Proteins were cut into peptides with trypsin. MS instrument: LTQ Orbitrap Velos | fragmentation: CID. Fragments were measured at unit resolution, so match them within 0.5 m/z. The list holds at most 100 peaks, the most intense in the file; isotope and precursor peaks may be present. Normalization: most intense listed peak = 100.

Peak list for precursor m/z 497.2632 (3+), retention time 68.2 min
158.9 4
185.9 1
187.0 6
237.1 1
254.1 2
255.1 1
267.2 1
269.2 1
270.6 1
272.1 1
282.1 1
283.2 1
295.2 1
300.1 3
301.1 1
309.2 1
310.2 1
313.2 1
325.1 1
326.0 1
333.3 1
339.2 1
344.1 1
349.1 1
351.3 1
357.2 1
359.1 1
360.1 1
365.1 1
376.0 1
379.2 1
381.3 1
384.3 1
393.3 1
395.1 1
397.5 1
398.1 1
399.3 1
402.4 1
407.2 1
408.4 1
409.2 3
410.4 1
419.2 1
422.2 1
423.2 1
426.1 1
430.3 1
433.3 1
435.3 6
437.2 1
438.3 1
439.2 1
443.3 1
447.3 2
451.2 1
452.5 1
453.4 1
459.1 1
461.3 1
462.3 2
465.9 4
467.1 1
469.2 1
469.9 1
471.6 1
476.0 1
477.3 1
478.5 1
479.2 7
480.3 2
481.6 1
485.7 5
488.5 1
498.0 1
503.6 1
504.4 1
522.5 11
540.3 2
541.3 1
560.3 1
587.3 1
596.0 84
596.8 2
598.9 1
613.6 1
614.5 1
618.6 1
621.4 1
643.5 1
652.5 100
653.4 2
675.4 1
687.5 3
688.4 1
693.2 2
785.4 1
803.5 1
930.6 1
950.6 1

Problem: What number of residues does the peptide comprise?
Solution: 12 residues in total.

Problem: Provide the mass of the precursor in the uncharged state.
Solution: 1488.768 Da. Working: subtract the proton mass 1.00728 from the m/z, then multiply by 3.

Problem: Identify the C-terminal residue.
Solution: Lysine, i.e. K.

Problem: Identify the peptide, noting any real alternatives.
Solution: DAIFIDKFMVYK [0.99]

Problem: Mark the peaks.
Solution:
m/z 158.9: a2
m/z 187.0: b2
m/z 300.1: b3
m/z 409.2: y3
m/z 410.4: y3 13C
m/z 435.3: y10+++
m/z 465.9: y7++
m/z 522.5: y8++
m/z 540.3: y4
m/z 541.3: y4 13C
m/z 596.0: y9++
m/z 652.5: y10++
m/z 687.5: y5
m/z 688.4: y5 13C

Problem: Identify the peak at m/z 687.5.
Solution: m/z 687.5, ion y5, the last 5 residues (FMVYK), charge 1+.